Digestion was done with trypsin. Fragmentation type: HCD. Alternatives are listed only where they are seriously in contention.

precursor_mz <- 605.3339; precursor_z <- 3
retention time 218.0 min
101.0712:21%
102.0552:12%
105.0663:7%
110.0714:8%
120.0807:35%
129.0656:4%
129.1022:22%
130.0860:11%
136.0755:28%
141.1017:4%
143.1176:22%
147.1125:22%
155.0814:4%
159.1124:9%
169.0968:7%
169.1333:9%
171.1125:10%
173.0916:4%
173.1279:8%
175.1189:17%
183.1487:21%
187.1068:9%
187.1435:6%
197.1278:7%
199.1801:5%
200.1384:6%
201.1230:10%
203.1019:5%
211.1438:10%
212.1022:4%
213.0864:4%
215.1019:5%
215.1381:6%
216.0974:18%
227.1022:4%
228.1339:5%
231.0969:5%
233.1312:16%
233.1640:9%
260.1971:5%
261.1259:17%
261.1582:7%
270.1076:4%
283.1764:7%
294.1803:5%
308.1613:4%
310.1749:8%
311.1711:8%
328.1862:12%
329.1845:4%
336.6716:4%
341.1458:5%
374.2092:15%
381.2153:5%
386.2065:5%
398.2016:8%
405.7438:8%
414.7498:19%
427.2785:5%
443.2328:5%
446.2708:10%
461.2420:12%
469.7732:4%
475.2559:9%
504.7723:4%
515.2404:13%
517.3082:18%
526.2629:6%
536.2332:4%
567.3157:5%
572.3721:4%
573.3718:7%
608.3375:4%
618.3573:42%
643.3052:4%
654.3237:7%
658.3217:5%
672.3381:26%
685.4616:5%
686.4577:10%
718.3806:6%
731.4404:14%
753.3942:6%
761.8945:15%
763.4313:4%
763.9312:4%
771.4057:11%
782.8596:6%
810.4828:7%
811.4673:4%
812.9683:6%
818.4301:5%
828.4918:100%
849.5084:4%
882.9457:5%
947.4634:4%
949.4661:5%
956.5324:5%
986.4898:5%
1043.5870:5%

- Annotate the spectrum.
  imm Q 101.0712, y1 175.1189, b2-CH4SO 197.1278, internal PGG 212.1022, a2 233.1312, b2 261.1259, internal PGGV 311.1711, b3 374.2092, internal PGGVS 398.2016, y8-H2O²⁺ 405.7438, y8²⁺ 414.7498, b4-H2O 443.2328, y4 446.2708, b4 461.2420, y9-H2O²⁺ 469.7732, y5 517.3082, internal PGGVSQ 526.2629, b7-CH4SO 608.3375, y6 618.3573, b7-H2O 654.3237, b7 672.3381, y7 731.4404, b8-H2O 753.3942, b8 771.4057, y8-H2O 810.4828, y8-NH3 811.4673, y8 828.4918, b10 986.4898, y10 1043.5870

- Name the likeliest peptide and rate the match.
  1) M[+15.9949]LLSPGGVSQPLTASLAR (confidence 0.99)

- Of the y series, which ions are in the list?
  y1, y4, y5, y6, y7, y8 and y10.

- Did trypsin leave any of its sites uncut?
  No, none.

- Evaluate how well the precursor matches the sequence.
  We calculate m/z 605.3329, so the error is +1.7 ppm.

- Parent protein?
  Coiled-coil domain-containing protein 137 (CCDC137, Q6PK04), residues 230 to 247.